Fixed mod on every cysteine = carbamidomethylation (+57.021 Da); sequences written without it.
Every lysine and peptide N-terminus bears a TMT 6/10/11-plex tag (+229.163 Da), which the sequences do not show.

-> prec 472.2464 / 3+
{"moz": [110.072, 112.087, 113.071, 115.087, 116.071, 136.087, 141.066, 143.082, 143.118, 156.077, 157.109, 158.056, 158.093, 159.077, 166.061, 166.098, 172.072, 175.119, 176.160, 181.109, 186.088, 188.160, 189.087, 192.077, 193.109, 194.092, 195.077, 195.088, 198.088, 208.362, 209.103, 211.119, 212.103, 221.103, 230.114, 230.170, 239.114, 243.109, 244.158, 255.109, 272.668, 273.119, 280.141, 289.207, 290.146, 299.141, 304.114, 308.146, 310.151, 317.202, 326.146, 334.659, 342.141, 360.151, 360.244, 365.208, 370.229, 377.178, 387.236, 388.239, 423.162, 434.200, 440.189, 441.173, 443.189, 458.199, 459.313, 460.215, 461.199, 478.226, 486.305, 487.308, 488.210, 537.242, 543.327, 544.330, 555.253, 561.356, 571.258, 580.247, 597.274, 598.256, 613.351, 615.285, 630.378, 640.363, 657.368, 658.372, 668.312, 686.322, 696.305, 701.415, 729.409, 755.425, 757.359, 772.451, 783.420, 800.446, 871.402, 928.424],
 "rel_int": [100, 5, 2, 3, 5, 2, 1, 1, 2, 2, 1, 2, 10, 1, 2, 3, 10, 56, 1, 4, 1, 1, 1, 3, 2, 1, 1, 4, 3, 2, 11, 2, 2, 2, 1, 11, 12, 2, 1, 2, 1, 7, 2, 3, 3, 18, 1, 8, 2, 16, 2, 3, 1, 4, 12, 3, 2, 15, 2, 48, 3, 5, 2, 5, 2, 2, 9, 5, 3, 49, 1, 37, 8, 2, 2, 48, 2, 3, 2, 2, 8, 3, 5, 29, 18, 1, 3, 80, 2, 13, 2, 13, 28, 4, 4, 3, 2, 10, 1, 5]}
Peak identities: imm. H at 110.072, imm. R-NH3 at 112.087, int AA-CO at 115.087, int AA at 143.082, y1-H2O at 157.109, y1-NH3 at 158.093, int GN at 172.072, y1 at 175.119, int AH-CO at 181.109, int NA at 186.088, int TS at 189.087, int AH at 209.103, int HT-CO at 211.119, int HT-H2O at 221.103, whole tag at 230.170, int HT at 239.114, int GNA at 243.109, y2-NH3 at 273.119, int AAH at 280.141, a1 at 289.207, y2 at 290.146, y5-H2O++ at 299.141, int TSD at 304.114, y5++ at 308.146, int AHT at 310.151, b1 at 317.202, int HTS at 326.146, y6-H2O++ at 334.659, y3-NH3 at 360.151, a2 at 360.244, b2-H2O at 370.229, y3 at 377.178, b2 at 388.239, int HTSD at 441.173, a3 at 459.313, y4-H2O at 460.215, y4-NH3 at 461.199, y4 at 478.226, b3 at 487.308, b4 at 544.330, y5-H2O at 597.274, y5-NH3 at 598.256, y5 at 615.285, a5 at 630.378, b5-H2O at 640.363, b5 at 658.372, y6-H2O at 668.312, y6 at 686.322, a6 at 701.415, b6 at 729.409, y7 at 757.359, a7 at 772.451, b7-NH3 at 783.420, b7 at 800.446, y8 at 871.402, y9 at 928.424
Plausible peptides:
1) SAVGNAAHTSDR - 99%
PTMs: only the fixed ones; Mass error: +0.7 ppm; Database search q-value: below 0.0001; Protein: Breast cancer anti-estrogen resistance protein 1 (BCAR1, P56945); Protein positions: 524-535; Protein's organism: Homo sapiens; Neutral mass: 1413.717 Da

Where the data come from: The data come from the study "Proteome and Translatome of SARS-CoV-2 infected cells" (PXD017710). The material is from Homo sapiens. Experimental condition: run type: fraction series; material: cells; fraction: 7. Proteolysis: trypsin. Measured on Q Exactive HF (HCD).